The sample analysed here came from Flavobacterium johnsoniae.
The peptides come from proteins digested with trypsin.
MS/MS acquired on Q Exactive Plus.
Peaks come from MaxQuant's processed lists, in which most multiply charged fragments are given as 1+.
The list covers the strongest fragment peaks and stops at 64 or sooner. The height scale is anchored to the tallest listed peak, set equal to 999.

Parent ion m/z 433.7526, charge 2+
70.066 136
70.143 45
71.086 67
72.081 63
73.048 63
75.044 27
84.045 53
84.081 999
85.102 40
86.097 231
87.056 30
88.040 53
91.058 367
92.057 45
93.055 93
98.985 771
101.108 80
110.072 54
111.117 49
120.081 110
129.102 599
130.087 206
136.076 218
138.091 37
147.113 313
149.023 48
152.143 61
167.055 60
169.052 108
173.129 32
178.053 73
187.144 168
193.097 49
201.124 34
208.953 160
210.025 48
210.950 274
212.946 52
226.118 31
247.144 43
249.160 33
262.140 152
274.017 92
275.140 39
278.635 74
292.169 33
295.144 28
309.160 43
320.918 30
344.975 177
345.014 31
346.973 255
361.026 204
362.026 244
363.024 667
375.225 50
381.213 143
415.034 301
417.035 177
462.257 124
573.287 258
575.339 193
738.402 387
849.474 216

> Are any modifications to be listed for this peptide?
None to report.

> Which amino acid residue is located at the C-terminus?
Lysine, written K.

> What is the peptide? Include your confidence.
* KYLSLDK (confidence 0.99)

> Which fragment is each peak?
84.081 [K-NH3 immonium] | 129.102 [y1-H2O] | 738.402 [y6] | 147.113 [y1] | 86.097 [L/I immonium] | 136.076 [Y immonium] | 130.087 [y1-NH3] | 575.339 [y5] | 262.140 [y2] | 462.257 [y4] | 101.108 [a1] | 88.040 [D immonium] | 375.225 [y3] | 275.140 [b2-NH3] | 292.169 [b2]

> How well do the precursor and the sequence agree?
The theoretical value, m/z 433.7527, yields a relative error of -0.3 ppm.

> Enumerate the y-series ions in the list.
y1, y2, y3, y4, y5 and y6.

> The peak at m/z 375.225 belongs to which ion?
Ion y3 is the peak at m/z 375.225: the last 3 residues (LDK), charge 1+.

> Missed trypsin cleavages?
The number of missed sites is 1: after K1.